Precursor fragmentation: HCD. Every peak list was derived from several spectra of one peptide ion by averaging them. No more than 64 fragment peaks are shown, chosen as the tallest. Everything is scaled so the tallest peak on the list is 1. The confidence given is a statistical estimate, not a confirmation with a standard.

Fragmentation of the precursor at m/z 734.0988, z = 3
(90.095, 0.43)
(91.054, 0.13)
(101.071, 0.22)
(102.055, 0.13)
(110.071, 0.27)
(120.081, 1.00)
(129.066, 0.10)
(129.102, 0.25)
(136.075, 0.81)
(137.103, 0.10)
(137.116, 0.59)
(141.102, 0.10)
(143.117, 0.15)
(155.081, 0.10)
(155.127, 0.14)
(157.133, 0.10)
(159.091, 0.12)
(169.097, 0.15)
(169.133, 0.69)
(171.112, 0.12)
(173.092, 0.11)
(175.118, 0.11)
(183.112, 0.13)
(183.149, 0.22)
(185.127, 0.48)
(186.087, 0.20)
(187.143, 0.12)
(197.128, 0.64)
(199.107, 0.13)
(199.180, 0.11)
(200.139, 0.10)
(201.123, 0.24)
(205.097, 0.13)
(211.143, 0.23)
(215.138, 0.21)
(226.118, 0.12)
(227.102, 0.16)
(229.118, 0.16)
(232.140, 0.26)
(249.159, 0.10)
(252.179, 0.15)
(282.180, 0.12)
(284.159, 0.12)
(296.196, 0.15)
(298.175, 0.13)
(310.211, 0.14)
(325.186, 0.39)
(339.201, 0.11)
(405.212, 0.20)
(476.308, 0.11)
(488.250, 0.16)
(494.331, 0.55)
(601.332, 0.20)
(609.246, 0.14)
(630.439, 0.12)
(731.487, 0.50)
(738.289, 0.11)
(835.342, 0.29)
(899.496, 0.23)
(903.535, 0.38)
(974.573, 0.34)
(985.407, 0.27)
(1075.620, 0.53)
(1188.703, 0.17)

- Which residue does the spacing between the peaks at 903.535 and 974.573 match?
  The spacing comes out at 71.038. That corresponds to alanine (A), residue mass 71.037.

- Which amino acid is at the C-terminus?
  Arginine [R].

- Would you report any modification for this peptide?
  Yes, it bears a heavy SILAC label on K16 and a heavy SILAC label on R20.

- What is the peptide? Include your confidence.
  IPVQYLANLLTAGDTK[Label:13C(6)15N(2)]PVLR[Label:13C(6)15N(4)]
ID confidence: 99%

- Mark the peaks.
  101.071 (Imm-Q), 136.075 (Imm-Y), 183.149 (a2), 185.127 (y1), 211.143 (b2), 310.211 (b3), 325.186 (int(PVQ)), 405.212 (int(QYL)), 488.250 (int(PVQY)), 494.331 (y4), 601.332 (b5), 630.439 (y5), 731.487 (y6), 899.496 (b8), 903.535 (y8), 974.573 (y9), 1075.620 (y10), 1188.703 (y11)